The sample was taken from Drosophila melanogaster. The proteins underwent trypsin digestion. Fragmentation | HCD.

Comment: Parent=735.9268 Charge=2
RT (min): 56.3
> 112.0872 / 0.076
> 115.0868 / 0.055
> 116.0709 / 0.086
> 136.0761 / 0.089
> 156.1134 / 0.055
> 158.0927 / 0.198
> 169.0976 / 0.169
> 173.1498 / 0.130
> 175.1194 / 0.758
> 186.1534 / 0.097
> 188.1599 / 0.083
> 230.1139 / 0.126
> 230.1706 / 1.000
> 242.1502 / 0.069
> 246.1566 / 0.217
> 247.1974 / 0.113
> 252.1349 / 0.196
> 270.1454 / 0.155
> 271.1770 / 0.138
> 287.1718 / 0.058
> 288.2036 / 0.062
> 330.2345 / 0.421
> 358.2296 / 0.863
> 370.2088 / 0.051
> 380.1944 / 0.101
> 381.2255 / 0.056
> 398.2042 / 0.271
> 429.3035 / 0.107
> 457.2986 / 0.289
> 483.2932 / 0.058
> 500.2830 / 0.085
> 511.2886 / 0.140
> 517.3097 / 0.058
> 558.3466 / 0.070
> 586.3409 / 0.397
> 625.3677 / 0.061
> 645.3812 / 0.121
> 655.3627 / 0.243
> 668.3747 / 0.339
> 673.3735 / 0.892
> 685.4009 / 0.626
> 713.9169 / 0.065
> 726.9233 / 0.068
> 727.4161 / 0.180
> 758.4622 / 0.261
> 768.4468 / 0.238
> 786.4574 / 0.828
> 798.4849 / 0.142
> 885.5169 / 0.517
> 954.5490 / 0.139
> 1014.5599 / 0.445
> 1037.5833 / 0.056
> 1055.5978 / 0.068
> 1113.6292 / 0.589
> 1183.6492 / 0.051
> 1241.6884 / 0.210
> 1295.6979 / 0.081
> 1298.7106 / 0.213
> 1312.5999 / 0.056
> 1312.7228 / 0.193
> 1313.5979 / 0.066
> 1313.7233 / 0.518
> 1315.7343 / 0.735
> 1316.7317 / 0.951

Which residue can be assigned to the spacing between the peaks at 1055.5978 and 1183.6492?
Measured gap 128.0514 versus residue mass 128.0586: a match to glutamine (Q).

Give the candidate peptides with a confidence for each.
(+229.16)-QVESIPATQIR, probability 0.99

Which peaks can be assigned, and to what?
tag ion at 230.1706, b4 at 673.3735, b1 at 358.2296, b5 at 786.4574, y1 at 175.1194, y6 at 685.4009, y10 at 1113.6292, y8 at 885.5169, y9 at 1014.5599, a1 at 330.2345, b3 at 586.3409, y6-NH3 at 668.3747, b2 at 457.2986, int PATQ at 398.2042, a5 at 758.4622, b4-H2O at 655.3627, b5-H2O at 768.4468, y1-NH3 at 158.0927, int PAT-H2O at 252.1349, prec-NH3++ at 727.4161, int PA at 169.0976, int PAT at 270.1454, y7 at 798.4849, int PATQI at 511.2886, b7 at 954.5490, y2-NH3 at 271.1770, int TQ at 230.1139, a4 at 645.3812, a2 at 429.3035, y4-NH3 at 500.2830, imm. R-NH3 at 112.0872, a3 at 558.3466, int QI at 242.1502, prec-H2O++ at 726.9233, b8 at 1055.5978, y2 at 288.2036, y4 at 517.3097, b8-H2O at 1037.5833, b9 at 1183.6492

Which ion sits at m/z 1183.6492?
What appears at m/z 1183.6492 is b9, namely the first 9 residues (QVESIPATQ), charge 1+.